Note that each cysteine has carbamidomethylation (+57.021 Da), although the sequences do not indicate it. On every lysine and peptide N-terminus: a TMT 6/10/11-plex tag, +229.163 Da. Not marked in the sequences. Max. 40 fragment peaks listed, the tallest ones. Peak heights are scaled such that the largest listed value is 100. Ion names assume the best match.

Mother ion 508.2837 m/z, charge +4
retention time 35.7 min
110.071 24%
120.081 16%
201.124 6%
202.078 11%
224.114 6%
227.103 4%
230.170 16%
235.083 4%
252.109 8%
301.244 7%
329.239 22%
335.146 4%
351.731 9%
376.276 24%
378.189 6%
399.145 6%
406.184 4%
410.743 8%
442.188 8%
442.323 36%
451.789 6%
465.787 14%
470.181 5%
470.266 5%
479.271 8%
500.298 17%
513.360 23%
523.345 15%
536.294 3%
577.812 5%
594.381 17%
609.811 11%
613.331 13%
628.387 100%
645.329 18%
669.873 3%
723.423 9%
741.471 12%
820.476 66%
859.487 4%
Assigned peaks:
376.276	y_1
523.345	y_2
594.381	y_3
723.423	y_4
820.476	y_5
410.743	y_5^2+
479.271	y_6^2+
536.294	y_7^2+
609.811	y_8^2+
645.329	y_9^2+
329.239	b_1
442.323	b_2
513.360	b_3
628.387	b_4
741.471	b_5
470.266	y_6-H2O^2+
577.812	y_8-CH4SO^2+
613.331	y_9-CH4SO^2+
301.244	a_1
224.114	internal NH-CO
227.103	internal PE
252.109	internal NH
399.145	internal M[+15.9949]NH
470.181	internal AM[+15.9949]NH
110.071	imm. H
120.081	imm. F
230.170	intact tag
Possible peptides: {"VLADLAM[+15.9949]NHPEAFK": "almost certain, 99%"}
PTMs: oxidation on M7
Molecular formula: C86[13C]8H150N20[15N]2O25S
Precursor mass error: -0.8 ppm
Share of listed intensity explained: 83%
Cleavages seen: 13 of 13
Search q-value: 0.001
Observed mass: 2029.106 Da

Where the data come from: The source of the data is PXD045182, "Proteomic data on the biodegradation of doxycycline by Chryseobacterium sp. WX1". Sample species: Chryseobacterium sp. P567. The sample: strain: WX1; material: cells; time: 24 h; medium: doxycycline degradation medium. Protease: trypsin. Fragmentation by HCD; spectra measured on Orbitrap Exploris 480.